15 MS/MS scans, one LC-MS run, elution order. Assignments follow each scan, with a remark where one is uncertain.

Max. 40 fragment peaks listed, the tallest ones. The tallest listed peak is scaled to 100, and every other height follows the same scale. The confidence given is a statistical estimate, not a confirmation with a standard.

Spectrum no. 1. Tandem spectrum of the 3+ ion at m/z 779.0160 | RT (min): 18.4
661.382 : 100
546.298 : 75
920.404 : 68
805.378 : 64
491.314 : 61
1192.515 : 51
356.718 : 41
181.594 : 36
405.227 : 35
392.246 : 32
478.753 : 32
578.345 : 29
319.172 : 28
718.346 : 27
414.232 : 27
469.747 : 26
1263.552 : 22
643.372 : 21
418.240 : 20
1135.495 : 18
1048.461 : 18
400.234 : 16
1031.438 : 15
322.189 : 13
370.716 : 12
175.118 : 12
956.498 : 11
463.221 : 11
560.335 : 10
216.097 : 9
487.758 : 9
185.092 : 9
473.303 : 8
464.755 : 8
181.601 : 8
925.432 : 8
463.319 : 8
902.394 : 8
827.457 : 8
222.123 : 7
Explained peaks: {"175.118": "y1", "185.092": "int. PS", "216.097": "int. SQ", "319.172": "y3", "392.246": "b1", "418.240": "y4", "463.319": "a2", "473.303": "b2-H2O", "491.314": "b2", "546.298": "y6", "560.335": "b3-H2O", "578.345": "b3", "661.382": "b4-H3PO4", "718.346": "y8", "805.378": "y9", "902.394": "y10-H2O", "920.404": "y10", "925.432": "b6-H2O", "1031.438": "y11-NH3", "1048.461": "y11", "1135.495": "y12", "1192.515": "y13", "1263.552": "y14"}
Peptide call: [TMTpro]-SVST[Phospho]PSEAGSQDSGDGAVGSR - 95%
Chemical formula: C83[13C]7H149N26[15N]2O42P
Protein match: Cytoplasmic dynein 1 intermediate chain 2 (Dync1i2, O88487)
Protein's organism: Mus musculus

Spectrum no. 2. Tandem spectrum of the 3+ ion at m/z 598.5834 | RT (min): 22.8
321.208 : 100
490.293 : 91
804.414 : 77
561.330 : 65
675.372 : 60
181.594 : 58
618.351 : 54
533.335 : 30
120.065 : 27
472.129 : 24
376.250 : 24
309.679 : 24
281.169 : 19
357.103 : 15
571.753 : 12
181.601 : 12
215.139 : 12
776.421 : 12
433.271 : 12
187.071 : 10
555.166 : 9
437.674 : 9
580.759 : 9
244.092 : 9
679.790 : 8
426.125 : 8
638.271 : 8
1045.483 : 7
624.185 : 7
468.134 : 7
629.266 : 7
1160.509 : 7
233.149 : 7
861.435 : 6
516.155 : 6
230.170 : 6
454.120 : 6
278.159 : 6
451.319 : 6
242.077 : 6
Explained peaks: {"120.065": "y1", "187.071": "int. GE", "215.139": "y2-H2O", "233.149": "y2", "244.092": "int. GGE", "376.250": "b1", "433.271": "b2", "490.293": "b3", "533.335": "a4", "561.330": "b4", "618.351": "b5", "675.372": "b6", "776.421": "a7", "804.414": "b7", "861.435": "b8", "1045.483": "b10-H3PO4", "1160.509": "b11-H3PO4"}
Peptide call: [TMTpro]-AGGAGGEGS[Phospho]DDDTSLT - 95%
Chemical formula: C61[13C]7H110N17[15N]2O35P
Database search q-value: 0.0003
Protein match: START domain-containing protein 10 (Stard10, Q9JMD3)
Protein's organism: Mus musculus

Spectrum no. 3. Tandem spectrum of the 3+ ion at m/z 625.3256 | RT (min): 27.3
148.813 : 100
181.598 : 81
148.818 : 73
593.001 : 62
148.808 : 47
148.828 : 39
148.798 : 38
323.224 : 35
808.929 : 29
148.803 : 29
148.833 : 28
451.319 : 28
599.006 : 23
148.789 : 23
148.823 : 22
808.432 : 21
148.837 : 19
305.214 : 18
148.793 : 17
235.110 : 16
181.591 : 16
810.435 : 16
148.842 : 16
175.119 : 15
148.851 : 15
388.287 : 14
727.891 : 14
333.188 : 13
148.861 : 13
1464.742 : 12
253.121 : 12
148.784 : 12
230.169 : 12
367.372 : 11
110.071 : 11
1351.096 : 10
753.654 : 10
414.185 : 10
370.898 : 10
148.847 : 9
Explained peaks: no assignments
Peptide call: no reliable match

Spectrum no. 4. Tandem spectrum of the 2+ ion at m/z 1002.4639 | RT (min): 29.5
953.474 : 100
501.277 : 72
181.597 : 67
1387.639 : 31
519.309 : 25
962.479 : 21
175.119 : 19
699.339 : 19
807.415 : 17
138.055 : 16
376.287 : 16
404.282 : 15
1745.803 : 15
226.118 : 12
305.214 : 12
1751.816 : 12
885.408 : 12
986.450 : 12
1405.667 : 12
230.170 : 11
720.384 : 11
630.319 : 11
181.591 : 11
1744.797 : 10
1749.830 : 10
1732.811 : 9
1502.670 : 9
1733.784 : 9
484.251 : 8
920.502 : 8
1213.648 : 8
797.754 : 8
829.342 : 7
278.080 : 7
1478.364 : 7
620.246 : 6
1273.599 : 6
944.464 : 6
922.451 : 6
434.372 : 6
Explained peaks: {"175.119": "y1", "226.118": "int. PQ", "305.214": "cleaved tag", "376.287": "a1", "404.282": "b1", "484.251": "y4-NH3", "501.277": "y4", "519.309": "b2", "630.319": "y5", "699.339": "y6-H3PO4", "720.384": "b4", "807.415": "b5", "885.408": "y8-H3PO4", "920.502": "b6", "953.474": "prec-H3PO4 2+", "986.450": "y9-H3PO4", "1273.599": "y12-H3PO4", "1387.639": "y13-H3PO4", "1405.667": "b11-H3PO4", "1502.670": "y14-H3PO4"}
Peptide call: [TMTpro]-VDNSSLTGES[Phospho]EPQTR - 99%
Chemical formula: C72[13C]7H132N21[15N]2O35P

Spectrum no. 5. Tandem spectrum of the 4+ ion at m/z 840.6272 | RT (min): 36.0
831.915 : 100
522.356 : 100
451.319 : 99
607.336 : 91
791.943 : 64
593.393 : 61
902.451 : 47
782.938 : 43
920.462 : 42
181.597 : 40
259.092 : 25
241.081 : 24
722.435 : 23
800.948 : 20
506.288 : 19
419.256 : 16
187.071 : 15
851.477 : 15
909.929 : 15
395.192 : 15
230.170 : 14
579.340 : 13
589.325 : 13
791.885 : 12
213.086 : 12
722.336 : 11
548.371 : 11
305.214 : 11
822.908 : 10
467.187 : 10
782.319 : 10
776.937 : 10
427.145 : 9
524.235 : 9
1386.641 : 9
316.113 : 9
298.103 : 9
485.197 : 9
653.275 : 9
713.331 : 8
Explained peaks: {"187.071": "int. EG", "213.086": "int. PD", "241.081": "int. EE-H2O", "259.092": "int. EE", "298.103": "int. EEG-H2O", "305.214": "cleaved tag", "316.113": "int. EEG", "395.192": "int. PPAE", "419.256": "b1", "451.319": "y1", "506.288": "b2", "522.356": "y2", "524.235": "int. PPAEE", "579.340": "a3", "589.325": "b3-H2O", "593.393": "y3", "607.336": "b3", "653.275": "int. PPAEEE", "722.435": "y4", "851.477": "y5", "902.451": "b6-H2O", "909.929": "y14 2+", "920.462": "b6", "1386.641": "b11-H3PO4"}
Peptide call: [TMTpro]-NSTPSEPDS[Phospho]GQGPPAEEEEGEEEAAK[TMTpro] - 85%; alternatively [TMTpro]-NSTPS[Phospho]EPDSGQGPPAEEEEGEEEAAK[TMTpro] - 5%
Chemical formula: C123[13C]14H214N31[15N]4O60P
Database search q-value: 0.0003
Protein match: Hepatoma-derived growth factor (Hdgf, P51859)
Protein's organism: Mus musculus

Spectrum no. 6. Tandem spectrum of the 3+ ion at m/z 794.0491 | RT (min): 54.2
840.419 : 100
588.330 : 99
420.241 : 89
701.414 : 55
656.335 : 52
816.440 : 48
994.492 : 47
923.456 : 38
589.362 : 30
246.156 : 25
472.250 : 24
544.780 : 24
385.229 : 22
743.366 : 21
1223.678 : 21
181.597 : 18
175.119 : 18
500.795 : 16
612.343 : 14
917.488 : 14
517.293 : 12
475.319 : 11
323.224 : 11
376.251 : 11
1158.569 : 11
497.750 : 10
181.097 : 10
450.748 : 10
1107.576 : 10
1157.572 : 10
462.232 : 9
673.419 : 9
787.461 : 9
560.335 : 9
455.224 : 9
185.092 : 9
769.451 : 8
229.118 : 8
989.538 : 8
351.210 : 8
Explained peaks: {"175.119": "y1", "185.092": "int. PS", "229.118": "int. LD", "246.156": "y2", "420.241": "b1", "455.224": "y4-NH3", "462.232": "y9-H3PO4 2+", "472.250": "y4", "497.750": "y10-H3PO4 2+", "517.293": "b2", "560.335": "a3", "588.330": "b3", "656.335": "y6", "673.419": "a4", "701.414": "b4", "743.366": "y7", "816.440": "b5", "840.419": "y8", "917.488": "b6", "923.456": "y9-H3PO4", "994.492": "y10-H3PO4", "1107.576": "y11-H3PO4", "1157.572": "b9-H2O", "1158.569": "b9-H2O isotope"}
Peptide call: [TMTpro]-DPALDTNGSLAT[Phospho]PSPSPEAR - 99%
Chemical formula: C91[13C]7H160N25[15N]2O39P
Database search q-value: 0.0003
Protein match: LIM domain-binding protein 3 (Ldb3, Q9JKS4)
Protein's organism: Mus musculus

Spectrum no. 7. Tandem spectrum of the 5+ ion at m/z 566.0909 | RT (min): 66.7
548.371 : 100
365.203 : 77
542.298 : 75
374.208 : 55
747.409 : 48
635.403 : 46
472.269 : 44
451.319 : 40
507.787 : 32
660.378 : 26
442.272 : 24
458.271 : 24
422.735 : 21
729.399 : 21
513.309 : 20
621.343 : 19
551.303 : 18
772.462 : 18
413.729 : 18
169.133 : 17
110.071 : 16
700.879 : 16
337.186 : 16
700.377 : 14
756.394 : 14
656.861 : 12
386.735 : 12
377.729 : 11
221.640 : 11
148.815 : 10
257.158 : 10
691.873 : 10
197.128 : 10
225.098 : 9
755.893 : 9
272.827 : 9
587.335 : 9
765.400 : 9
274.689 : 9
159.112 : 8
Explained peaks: {"110.071": "immonium H", "169.133": "int. PV-CO", "197.128": "int. PV", "221.640": "b1 2+", "225.098": "int. HS", "257.158": "b2 2+", "274.689": "y2 2+", "365.203": "b4-H2O 2+", "374.208": "b4 2+", "377.729": "y4-H2O 2+", "386.735": "y4 2+", "413.729": "b5-H2O 2+", "422.735": "b5 2+", "442.272": "b1", "451.319": "y1", "472.269": "b6 2+", "507.787": "b7 2+", "513.309": "b2", "542.298": "b8-H2O 2+", "548.371": "y2", "551.303": "b8 2+", "621.343": "y9-H3PO4 2+", "635.403": "y3", "656.861": "y10-H3PO4 2+", "660.378": "b3", "700.377": "y11-H3PO4 2+", "700.879": "y11-H3PO4 2+ isotope", "729.399": "b4-H2O", "747.409": "b4", "772.462": "y4"}
Peptide call: [TMTpro]-HAFSPVASVESAS[Phospho]GETLHSPK[TMTpro] - 70%; alternatively [TMTpro]-HAFSPVASVESASGET[Phospho]LHSPK[TMTpro] - 25%
Protein match: Alpha-2-HS-glycoprotein (Ahsg, P29699)
Protein's organism: Mus musculus

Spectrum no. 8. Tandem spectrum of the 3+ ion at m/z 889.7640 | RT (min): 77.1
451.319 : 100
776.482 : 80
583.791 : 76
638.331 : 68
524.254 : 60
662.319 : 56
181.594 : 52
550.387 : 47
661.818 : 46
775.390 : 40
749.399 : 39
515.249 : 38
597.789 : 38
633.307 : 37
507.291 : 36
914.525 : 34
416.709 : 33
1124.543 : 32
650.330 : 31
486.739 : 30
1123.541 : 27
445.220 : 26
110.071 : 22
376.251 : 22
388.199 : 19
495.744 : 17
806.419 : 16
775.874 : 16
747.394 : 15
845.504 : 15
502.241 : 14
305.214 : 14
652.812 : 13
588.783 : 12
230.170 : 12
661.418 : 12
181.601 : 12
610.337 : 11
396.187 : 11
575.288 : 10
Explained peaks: no assignments
Peptide call: unknown

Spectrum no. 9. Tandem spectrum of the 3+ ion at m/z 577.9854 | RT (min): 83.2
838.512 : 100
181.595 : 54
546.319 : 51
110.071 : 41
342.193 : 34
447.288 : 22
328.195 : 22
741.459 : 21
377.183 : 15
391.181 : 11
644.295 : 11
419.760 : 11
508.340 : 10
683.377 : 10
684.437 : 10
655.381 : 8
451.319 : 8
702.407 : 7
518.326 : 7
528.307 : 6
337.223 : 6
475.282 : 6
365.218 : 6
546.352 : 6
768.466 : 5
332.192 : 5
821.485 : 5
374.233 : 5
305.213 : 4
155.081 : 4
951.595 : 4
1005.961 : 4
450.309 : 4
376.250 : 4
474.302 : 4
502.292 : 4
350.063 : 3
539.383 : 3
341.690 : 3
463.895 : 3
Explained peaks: {"110.071": "immonium H", "155.081": "int. PG", "305.213": "cleaved tag", "342.193": "b4-H3PO4 2+", "365.218": "int. LPGP", "391.181": "b4 2+", "419.760": "y8 2+", "474.302": "y4", "475.282": "b2-H3PO4", "546.319": "b3-H3PO4", "644.295": "b3", "683.377": "b4-H3PO4", "684.437": "y6", "741.459": "y7", "821.485": "y8-NH3", "838.512": "y8", "951.595": "y9"}
Peptide call: [TMTpro]-S[Phospho]TAHLPGPLLSVR - 90%; alternatively [TMTpro]-ST[Phospho]AHLPGPLLSVR - 5%
Chemical formula: C68[13C]7H128N19[15N]2O23P
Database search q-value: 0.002
Protein match: Rho guanine nucleotide exchange factor 10-like protein (Arhgef10l, A2AWP8)
Protein's organism: Mus musculus

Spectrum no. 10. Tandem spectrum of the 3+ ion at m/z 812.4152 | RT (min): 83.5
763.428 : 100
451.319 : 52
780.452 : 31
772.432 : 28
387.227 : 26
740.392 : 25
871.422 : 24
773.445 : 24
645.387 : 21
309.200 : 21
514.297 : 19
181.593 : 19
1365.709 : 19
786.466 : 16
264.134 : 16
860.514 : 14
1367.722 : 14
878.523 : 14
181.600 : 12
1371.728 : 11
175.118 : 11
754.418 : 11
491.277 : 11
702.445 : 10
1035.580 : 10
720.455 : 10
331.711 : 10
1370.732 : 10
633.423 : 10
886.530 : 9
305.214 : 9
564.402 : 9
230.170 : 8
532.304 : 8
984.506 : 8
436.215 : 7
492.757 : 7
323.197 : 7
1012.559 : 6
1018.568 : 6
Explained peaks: {"305.214": "cleaved tag", "451.319": "y1", "532.304": "b3-H3PO4", "564.402": "y2", "633.423": "y3-H3PO4", "645.387": "b4-H3PO4", "720.455": "y4-H3PO4", "773.445": "b5-H3PO4", "871.422": "b5", "878.523": "y6-H3PO4", "886.530": "b6-H3PO4", "984.506": "b6"}
Peptide call: [TMTpro]-TGS[Phospho]LQLSSTSIGTSS[Phospho]LK[TMTpro] - 60%; alternatively [TMTpro]-T[Phospho]GSLQLSSTSIGTSS[Phospho]LK[TMTpro] - 20%; alternatively [TMTpro]-TGS[Phospho]LQLSSTSIGTS[Phospho]SLK[TMTpro] - 15%
Protein match: Cordon-bleu protein-like 1 (Cobll1, Q3UMF0)
Protein's organism: Mus musculus

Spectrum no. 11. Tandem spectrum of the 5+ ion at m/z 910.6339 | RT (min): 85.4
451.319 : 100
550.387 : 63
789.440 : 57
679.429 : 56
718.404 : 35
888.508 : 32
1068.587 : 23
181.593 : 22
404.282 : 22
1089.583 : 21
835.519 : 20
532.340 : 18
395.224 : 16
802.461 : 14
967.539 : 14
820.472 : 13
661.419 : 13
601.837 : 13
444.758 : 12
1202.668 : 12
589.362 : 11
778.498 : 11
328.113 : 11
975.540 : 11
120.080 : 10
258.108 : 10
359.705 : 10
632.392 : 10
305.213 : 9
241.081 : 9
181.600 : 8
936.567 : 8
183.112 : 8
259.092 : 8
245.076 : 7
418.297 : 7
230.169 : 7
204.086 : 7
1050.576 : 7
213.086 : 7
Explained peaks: {"241.081": "int. EE-H2O", "245.076": "int. DE", "258.108": "int. QE", "259.092": "int. EE", "305.213": "cleaved tag", "404.282": "b1", "451.319": "y1", "532.340": "b2", "550.387": "y2", "589.362": "b3", "661.419": "y3-H2O", "679.429": "y3", "718.404": "b4", "778.498": "y4", "789.440": "b5", "835.519": "y5", "888.508": "b6", "936.567": "y6", "975.540": "b7", "1089.583": "b8", "1202.668": "b9"}
Peptide call: [TMTpro]-VQGEAVSNIQENTQT[Phospho]PTVQEESEEEEVDETGVEVK[TMTpro] - 45%; alternatively [TMTpro]-VQGEAVSNIQENTQTPTVQEES[Phospho]EEEEVDETGVEVK[TMTpro] - 20%; alternatively [TMTpro]-VQGEAVSNIQENT[Phospho]QTPTVQEESEEEEVDETGVEVK[TMTpro] - 10%; alternatively [TMTpro]-VQGEAVSNIQENTQTPT[Phospho]VQEESEEEEVDETGVEVK[TMTpro] - 10%
Protein match: Nascent polypeptide-associated complex subunit alpha (Naca, Q60817)
Protein's organism: Mus musculus

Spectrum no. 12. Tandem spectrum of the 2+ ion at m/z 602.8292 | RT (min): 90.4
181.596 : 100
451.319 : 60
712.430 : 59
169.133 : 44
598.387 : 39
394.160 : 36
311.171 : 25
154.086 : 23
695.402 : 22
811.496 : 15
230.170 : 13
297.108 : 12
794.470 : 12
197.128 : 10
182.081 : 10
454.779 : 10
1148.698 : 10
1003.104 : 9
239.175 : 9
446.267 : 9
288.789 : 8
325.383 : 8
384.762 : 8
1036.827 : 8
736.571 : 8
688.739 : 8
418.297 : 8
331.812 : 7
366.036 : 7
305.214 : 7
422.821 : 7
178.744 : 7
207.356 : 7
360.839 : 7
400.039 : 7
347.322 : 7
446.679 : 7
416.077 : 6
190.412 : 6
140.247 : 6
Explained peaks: no assignments
Peptide call: no reliable match

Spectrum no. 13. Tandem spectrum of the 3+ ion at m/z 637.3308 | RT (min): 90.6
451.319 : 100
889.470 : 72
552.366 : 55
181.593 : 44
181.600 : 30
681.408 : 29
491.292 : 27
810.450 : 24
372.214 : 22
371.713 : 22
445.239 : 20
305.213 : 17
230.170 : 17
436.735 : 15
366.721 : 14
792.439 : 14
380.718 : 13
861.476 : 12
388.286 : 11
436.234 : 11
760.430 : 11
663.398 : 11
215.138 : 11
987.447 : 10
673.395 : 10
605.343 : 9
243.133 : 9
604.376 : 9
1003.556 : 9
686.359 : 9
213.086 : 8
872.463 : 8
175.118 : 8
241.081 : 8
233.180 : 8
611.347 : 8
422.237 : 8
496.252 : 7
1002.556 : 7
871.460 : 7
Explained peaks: no assignments
Peptide call: not identified

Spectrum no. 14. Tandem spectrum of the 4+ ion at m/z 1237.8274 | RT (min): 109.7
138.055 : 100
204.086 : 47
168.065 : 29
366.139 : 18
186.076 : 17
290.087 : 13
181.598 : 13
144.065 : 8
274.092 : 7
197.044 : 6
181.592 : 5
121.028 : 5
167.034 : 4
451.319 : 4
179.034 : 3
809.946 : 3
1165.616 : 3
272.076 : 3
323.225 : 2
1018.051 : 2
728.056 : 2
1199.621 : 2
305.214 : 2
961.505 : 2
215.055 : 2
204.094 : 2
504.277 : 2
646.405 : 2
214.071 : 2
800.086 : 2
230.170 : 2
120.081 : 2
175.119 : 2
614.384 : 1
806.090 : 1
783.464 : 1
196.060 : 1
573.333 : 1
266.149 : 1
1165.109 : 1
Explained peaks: no assignments
Peptide call: no confident match

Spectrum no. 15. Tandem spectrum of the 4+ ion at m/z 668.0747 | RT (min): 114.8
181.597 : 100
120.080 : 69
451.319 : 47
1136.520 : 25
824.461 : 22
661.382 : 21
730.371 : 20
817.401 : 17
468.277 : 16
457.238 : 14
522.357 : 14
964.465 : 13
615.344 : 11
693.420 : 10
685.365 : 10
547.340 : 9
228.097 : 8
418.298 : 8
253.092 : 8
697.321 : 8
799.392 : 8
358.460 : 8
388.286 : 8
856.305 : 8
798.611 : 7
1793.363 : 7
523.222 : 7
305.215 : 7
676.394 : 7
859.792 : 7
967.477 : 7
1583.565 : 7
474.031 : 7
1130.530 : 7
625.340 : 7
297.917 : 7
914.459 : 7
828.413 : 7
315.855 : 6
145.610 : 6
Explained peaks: {"120.080": "immonium F", "305.215": "cleaved tag", "451.319": "y1", "468.277": "b1", "522.357": "y2", "615.344": "b2", "676.394": "y4-NH3", "693.420": "y4", "730.371": "b3", "799.392": "b4-H2O", "817.401": "b4", "824.461": "y5", "964.465": "b5", "1136.520": "b7"}
Peptide call: [TMTpro]-YFDSFGDLS[Phospho]SASAIMGNAK[TMTpro] - 35%; alternatively [TMTpro]-YFDSFGDLSS[Phospho]ASAIMGNAK[TMTpro] - 35%; alternatively [TMTpro]-YFDSFGDLSSAS[Phospho]AIMGNAK[TMTpro] - 30%

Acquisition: The sample originates from Mus musculus. Protease: trypsin. Peptides were fragmented with HCD.